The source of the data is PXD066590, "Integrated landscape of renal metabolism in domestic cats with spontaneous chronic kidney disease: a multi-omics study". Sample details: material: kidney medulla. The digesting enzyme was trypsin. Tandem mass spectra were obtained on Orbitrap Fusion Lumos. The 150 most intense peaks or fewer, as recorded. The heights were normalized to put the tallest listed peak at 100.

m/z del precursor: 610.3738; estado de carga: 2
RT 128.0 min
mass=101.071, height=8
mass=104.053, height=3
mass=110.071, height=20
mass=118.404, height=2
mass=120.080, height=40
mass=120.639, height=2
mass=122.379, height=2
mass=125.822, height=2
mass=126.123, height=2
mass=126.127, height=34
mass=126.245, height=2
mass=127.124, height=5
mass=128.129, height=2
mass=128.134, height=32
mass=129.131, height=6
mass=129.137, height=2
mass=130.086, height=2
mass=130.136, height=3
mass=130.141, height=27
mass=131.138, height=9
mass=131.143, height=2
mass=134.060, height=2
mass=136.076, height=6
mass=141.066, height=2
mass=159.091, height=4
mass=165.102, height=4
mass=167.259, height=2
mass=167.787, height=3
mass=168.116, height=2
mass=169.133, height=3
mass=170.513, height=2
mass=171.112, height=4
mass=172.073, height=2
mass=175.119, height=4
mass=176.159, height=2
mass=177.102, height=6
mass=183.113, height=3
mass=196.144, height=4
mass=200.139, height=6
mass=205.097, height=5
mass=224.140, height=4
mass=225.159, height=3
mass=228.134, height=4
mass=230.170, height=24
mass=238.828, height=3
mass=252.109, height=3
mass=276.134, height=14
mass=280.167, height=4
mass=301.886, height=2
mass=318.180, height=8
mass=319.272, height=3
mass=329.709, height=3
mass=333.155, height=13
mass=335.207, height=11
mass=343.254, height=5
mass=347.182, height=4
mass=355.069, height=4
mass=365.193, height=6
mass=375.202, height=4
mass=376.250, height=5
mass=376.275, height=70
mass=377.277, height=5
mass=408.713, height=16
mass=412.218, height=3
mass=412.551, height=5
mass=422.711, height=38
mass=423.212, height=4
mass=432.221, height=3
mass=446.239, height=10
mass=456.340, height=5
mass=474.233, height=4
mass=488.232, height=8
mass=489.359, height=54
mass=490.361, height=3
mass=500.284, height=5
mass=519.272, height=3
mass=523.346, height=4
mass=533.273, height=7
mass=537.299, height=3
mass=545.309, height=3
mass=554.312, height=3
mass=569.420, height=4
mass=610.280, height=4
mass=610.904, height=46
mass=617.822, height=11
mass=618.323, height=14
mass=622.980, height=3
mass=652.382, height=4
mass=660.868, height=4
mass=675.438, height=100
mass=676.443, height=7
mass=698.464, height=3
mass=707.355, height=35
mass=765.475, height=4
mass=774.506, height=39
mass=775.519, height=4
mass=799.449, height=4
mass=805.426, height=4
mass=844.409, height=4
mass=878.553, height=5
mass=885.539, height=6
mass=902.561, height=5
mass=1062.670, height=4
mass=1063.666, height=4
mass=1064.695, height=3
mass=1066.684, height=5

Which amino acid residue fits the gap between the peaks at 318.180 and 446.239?
The difference is 128.059, which corresponds to glutamine (Q), residue mass 128.059.

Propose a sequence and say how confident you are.
LGFQVWLK(+229.16)
Estimated confidence: 99%

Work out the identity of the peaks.
101.071	imm(Q)
120.080	imm(F)
126.123	reporter ion
126.127	reporter ion
127.124	reporter ion
128.129	reporter ion
128.134	reporter ion
129.131	reporter ion
129.137	reporter ion
130.136	reporter ion
130.141	reporter ion
131.138	reporter ion
131.143	reporter ion
159.091	imm(W)
171.112	b2
177.102	internal GF-CO
200.139	internal QV-CO
205.097	internal GF
228.134	internal QV
230.170	intact tag
276.134	internal FQ
318.180	b3
333.155	internal GFQ
375.202	internal FQV
376.275	y1
377.277	y1 13C
432.221	internal GFQV
446.239	b4
489.359	y2
490.361	y2 13C
545.309	b5
675.438	y3
676.443	y3 13C
774.506	y4
885.539	y5-NH3
902.561	y5